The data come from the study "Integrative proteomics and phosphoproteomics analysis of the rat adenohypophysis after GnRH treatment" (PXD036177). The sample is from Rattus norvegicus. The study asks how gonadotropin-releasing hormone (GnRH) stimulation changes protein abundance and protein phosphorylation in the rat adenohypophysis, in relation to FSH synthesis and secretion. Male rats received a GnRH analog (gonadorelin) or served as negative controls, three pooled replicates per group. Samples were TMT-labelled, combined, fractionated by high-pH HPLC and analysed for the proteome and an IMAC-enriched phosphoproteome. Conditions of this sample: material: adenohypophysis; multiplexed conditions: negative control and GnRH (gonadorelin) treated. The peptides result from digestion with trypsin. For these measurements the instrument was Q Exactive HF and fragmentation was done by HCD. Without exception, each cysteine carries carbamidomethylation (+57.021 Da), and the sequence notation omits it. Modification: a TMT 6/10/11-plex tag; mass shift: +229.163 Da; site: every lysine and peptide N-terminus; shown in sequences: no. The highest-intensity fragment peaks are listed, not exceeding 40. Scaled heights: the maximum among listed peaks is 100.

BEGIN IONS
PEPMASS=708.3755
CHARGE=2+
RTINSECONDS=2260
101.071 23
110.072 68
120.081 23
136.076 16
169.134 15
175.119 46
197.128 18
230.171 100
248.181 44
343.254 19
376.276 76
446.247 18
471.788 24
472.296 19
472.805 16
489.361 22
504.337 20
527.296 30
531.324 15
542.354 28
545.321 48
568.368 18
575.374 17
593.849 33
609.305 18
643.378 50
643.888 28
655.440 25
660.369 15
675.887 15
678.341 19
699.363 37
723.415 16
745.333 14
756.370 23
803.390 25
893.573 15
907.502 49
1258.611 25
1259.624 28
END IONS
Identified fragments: 120.08 immonium F, 136.08 immonium Y, 175.12 y_1, 230.17 tag ion, 446.25 b_2, 609.31 b_3, 660.37 y_6, 699.36 precursor-H2O^2+, 756.37 b_4
Ranking:
* SEYFPTLSSR | 90%
Modified residues: only the fixed ones
Calculated monoisotopic mass: 1414.7295 Da
Cleavages seen: 4 of 9
Precursor neutral mass: 1414.736 Da